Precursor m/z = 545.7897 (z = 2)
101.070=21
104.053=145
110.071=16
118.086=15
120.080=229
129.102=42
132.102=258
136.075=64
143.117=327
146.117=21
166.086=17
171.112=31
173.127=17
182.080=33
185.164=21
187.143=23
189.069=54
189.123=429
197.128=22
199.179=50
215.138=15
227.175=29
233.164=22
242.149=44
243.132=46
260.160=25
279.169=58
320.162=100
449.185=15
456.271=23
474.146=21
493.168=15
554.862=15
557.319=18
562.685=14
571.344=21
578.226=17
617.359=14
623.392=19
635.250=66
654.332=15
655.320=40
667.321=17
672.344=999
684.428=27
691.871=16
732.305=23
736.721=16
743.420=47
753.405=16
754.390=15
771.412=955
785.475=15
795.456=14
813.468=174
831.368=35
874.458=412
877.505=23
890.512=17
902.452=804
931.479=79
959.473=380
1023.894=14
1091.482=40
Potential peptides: {"RLWTDVMGI": "99%"}
Modified residues: none; Mass error: +0.7 ppm; Matched intensity: 73%; From protein: SAM and SH3 domain-containing protein 1 (SASH1, O94885); Location: 43-51
Marked peaks: b5 672.344; b6 771.412; b7 902.452; y2 189.123; a7 874.458; b8 959.473; y1 132.102; M immonium 104.053; y3 320.162; a8 931.479; internal MG 189.069; a6 743.420; b5-NH3 655.320; y2-H2O 171.112; b3 456.271; b4 557.319; b6-H2O 753.405; b6-NH3 754.390; b5-H2O 654.332

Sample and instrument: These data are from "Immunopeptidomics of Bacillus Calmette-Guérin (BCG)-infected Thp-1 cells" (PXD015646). The sample: organism: Homo sapiens infected with Mycobacterium bovis BCG; strain: THP-1; material: macrophage-like cells (PMA-differentiated); treatment: infection with BCG-GFP; extract: HLA class I-bound peptides (W6/32 immunoprecipitation); fraction: pooled even HPLC fractions. No protease digestion was performed before the peptides were measured. The instrument in this experiment was Orbitrap Fusion Lumos.